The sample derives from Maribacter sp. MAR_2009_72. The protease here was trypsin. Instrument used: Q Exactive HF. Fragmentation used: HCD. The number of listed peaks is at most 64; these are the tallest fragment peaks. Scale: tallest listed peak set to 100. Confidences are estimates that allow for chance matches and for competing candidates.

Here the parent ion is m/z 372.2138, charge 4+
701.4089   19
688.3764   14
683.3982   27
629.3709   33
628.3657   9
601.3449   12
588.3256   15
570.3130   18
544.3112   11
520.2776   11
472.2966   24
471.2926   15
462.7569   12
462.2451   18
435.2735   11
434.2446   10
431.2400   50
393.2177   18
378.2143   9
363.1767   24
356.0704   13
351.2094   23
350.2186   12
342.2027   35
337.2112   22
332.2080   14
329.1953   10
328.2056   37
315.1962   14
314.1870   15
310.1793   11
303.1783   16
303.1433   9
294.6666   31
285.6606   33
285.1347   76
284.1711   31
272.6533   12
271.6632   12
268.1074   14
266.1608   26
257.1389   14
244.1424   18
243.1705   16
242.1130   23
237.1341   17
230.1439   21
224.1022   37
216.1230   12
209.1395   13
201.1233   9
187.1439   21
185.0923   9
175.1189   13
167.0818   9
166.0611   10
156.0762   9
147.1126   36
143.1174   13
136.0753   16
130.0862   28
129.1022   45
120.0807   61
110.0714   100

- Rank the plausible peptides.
  HVLHTIPSGIFHK
Certainty: very strong, 99%

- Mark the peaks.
  Imm-H 110.0714; Imm-F 120.0807; y1-18 129.1022; y1-17 130.0862; y1 147.1126; internal-PS-18 167.0818; internal-PS 185.0923; a2 209.1395; y3^2 216.1230; internal-PSG-18 224.1022; b2 237.1341; internal-PSG 242.1130; b4^2 244.1424; internal-FH-28 257.1389; y2-18 266.1608; y2 284.1711; internal-FH 285.1347; b5-18^2 285.6606; b5^2 294.6666; b3-18 332.2080; b6-18^2 342.2027; b3 350.2186; b6^2 351.2094; y7^2 393.2177; y3 431.2400; b8-18^2 434.2446; b9-18^2 462.7569; b5-18 570.3130; b5 588.3256; y5 601.3449; b6-18 683.3982; y6 688.3764; b6 701.4089